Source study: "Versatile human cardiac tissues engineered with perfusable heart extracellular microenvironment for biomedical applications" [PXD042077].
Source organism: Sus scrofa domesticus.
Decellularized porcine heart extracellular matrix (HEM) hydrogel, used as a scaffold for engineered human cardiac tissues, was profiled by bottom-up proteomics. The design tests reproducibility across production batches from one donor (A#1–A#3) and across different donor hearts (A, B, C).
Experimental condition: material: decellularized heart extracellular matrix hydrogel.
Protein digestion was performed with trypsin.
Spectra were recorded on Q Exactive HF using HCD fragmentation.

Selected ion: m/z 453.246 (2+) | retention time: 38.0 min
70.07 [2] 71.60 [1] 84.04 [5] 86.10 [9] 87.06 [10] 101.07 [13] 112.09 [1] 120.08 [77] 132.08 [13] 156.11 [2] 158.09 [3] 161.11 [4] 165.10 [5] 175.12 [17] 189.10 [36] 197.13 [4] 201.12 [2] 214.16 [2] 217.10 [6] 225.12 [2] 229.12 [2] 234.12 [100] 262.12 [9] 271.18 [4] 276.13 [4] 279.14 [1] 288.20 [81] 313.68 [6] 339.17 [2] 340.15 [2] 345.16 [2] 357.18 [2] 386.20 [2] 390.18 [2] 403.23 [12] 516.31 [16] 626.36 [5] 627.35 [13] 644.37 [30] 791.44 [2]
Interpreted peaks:
175.12	y1
288.20	y2
403.23	y3
516.31	y4
644.37	y5
262.12	b2
390.18	b3
158.09	y1-NH3
271.18	y2-NH3
386.20	y3-NH3
626.36	y5-H2O
627.35	y5-NH3
313.68	y5-H2O²⁺
234.12	a2
201.12	internal-LD-CO
229.12	internal-LD
357.18	internal-QLD
84.04	immonium Q-NH3
86.10	immonium L/I
87.06	immonium N
101.07	immonium Q
112.09	immonium R-NH3
120.08	immonium F
Top candidate: FNQLDLR (confidence 0.75)
Observed mass: 904.477 Da